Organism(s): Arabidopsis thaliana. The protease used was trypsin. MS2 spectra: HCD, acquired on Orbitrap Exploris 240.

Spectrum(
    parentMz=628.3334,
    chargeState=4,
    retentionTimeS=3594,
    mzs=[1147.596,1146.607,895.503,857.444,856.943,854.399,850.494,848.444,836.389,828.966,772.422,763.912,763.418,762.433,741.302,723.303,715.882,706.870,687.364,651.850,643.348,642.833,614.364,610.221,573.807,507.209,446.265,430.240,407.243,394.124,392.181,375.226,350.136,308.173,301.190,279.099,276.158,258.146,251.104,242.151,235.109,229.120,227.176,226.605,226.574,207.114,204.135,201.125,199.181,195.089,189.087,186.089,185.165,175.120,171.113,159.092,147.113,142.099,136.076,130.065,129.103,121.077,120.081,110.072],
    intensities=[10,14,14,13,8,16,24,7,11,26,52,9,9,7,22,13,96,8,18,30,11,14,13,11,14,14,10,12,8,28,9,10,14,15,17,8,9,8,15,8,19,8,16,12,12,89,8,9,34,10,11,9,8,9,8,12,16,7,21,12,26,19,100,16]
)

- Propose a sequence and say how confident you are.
  1) SFDYDLIIIGAGVGGHGAALHAVEK, probability 0.99

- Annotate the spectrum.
  F immonium 120.081 | y16(2+) 715.882 | a2 207.114 | y17(2+) 772.422 | int. LI-CO 199.181 | y14(2+) 651.850 | int. DYD 394.124 | y18(2+) 828.966 | y1-H2O 129.103 | Y immonium 136.076 | b2 235.109 | y15(2+) 687.364 | y1 147.113 | b7 854.399 | int. LI 227.176 | H immonium 110.072 | int. DY-CO 251.104 | int. HAV 308.173 | y12 1146.607 | y9 895.503 | int. DYDL 507.209 | b3 350.136 | y12(2+) 573.807 | b6-H2O 723.303 | b5-H2O 610.221 | b7-H2O 836.389 | y4 446.265 | int. GH 195.089 | y3 375.226 | y17-NH3(2+) 763.912 | y2 276.158 | int. DL-CO 201.125 | int. GAG 186.089 | int. YDL 392.181 | y17-H2O(2+) 763.418 | int. IG 171.113 | int. DL 229.120 | int. DY 279.099 | y16-H2O(2+) 706.870 | y2-H2O 258.146 | int. IGA 242.151